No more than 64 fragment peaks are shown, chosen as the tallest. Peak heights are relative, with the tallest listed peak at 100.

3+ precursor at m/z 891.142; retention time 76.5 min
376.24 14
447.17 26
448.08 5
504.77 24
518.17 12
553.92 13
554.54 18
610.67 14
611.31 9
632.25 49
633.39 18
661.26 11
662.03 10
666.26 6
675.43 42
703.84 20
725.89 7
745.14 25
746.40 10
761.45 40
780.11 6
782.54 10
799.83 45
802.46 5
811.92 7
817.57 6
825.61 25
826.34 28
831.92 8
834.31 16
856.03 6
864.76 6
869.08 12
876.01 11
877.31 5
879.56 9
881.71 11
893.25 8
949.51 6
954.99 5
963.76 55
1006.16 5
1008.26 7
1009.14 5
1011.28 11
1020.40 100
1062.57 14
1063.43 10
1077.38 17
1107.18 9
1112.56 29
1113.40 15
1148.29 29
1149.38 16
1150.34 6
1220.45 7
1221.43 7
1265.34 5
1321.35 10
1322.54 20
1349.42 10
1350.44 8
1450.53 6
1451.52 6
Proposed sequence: [+229.1629]-LGEHNIN[+0.9840]VLEGNEQFVNSAK[+229.1629]
Estimated probability: 65%
Alternative assignments: [+229.1629]-LGEHN[+0.9840]INVLEGNEQFVNSAK[+229.1629] [20%]; [+229.1629]-LGEHNIDVLEGGEQFIDAEK[+229.1629] [15%]
Neutral mass: 2670.404 Da
Peak identities, taking the likeliest candidate: 376.24: y1, 447.17: y2, 448.08: y2 13C, 504.77: b7^2, 554.54: b8^2, 610.67: b9^2, 666.26: b4, 675.43: b10^2, 703.84: b11^2, 780.11: b5, 825.61: b13^2, 877.31: y6-NH3, 893.25: b6, 1008.26: b7, 1009.14: b7 13C, 1148.29: b19^2, 1220.45: b9, 1322.54: y10, 1349.42: b10, 1350.44: b10 13C, 1451.52: y11

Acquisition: Organism of origin: Mus musculus. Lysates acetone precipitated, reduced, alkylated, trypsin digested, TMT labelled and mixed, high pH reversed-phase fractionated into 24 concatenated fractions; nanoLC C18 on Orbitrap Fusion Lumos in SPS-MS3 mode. Protease: trypsin. Fragment ions were generated by CID. Expect fragment mass errors of up to 0.5 m/z.